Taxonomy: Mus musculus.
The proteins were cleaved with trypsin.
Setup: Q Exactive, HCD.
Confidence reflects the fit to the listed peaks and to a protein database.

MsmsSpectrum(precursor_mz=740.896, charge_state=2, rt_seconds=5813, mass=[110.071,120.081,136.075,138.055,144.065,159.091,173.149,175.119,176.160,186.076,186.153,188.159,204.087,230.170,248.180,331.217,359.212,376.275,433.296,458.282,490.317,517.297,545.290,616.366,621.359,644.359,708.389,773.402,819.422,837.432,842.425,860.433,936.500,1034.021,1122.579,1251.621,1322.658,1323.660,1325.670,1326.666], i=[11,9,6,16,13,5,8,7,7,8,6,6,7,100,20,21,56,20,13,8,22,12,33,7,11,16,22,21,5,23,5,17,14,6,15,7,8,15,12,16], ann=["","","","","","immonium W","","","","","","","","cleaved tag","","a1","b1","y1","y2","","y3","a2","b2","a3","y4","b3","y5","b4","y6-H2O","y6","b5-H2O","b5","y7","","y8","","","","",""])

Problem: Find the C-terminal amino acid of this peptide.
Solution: Residue: lysine (K).

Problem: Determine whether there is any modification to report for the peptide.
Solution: Yes. Reportable: a TMT 6/10/11-plex tag on the N-terminus and a TMT 6/10/11-plex tag on K9.

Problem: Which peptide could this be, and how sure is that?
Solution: (tmt)-EWVESMGGK(tmt)
Match confidence: confident, 99%

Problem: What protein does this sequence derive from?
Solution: Hsc70-interacting protein (St13, Q99L47), residues 33 to 41.